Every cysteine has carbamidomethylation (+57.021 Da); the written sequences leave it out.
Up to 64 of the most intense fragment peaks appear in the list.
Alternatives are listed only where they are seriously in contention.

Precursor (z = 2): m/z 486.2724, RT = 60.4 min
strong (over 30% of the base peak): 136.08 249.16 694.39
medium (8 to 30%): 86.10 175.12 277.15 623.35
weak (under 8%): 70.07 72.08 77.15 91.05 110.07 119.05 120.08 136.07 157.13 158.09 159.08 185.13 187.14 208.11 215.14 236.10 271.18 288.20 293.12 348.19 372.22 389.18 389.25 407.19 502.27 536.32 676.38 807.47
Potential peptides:
- YLASFTIR via the M+1 peak, very likely, 90%
Formula: C46H71N11O12
Calculated monoisotopic mass: 969.5284 Da
Explained intensity: 94%
Observed mass: 970.530 Da (M+1 peak)
Stretches of unproven order: none
Annotation: immonium Y 136.08 | a2 249.16 | y6 694.39 | immonium L/I 86.10 | b2 277.15 | y5 623.35 | y1 175.12 | y2 288.20 | y7 807.47 | y4 536.32 | y3 389.25 | immonium F 120.08 | y6-H2O 676.38 | y2-NH3 271.18 | LA-CO internal 157.13 | y3-NH3 372.22 | TI internal 215.14 | ASFT internal 407.19 | y1-NH3 158.09 | LA internal 185.13 | AS internal 159.08 | b3 348.19 | TI-CO internal 187.14

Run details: Sample origin: Segatella baroniae B14. Conditions of this sample: strain: B14; material: cells; medium: M2-B. Protease: trypsin. Instrument: Q Exactive HF (fragmentation by HCD).